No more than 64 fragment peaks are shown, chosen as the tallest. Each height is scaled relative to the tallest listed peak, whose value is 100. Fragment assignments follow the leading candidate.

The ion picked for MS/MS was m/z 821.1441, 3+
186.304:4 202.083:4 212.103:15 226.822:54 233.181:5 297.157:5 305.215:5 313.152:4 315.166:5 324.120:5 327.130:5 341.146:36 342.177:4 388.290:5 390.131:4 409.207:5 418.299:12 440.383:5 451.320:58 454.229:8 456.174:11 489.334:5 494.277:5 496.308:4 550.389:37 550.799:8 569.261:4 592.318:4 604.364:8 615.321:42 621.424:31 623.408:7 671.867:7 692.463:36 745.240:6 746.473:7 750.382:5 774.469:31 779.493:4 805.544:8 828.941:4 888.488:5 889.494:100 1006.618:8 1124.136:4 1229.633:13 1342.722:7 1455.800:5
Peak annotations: 451.320 y1; 550.389 y2; 621.424 y3; 692.463 y4; 805.544 y5; 1006.618 y7; 418.299 b1; 489.334 b2; 604.364 b3; 774.469 b5; 889.494 b6; 1229.633 b9; 1342.722 b10; 1455.800 b11; 746.473 a5; 202.083 int NS; 212.103 int PN; 297.157 int LNS-H2O; 315.166 int LNS; 327.130 int DPN; 341.146 int PNE; 454.229 int PNEL; 456.174 int DPNE; 305.215 cleaved tag
Sequences that fit:
- (+304.21)-IADGIDPNELLNSLAAVK(+304.21)	99%
Mods: a TMTpro tag on the N-terminus and a TMTpro tag on K18
Chemical formula: C97[13C]14H187N23[15N]4O34
Precursor error: +0.8 ppm
Backbone bonds with an ion: 13 of 17
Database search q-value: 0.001

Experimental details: For digestion, trypsin was used. Data were collected on Orbitrap Fusion Lumos.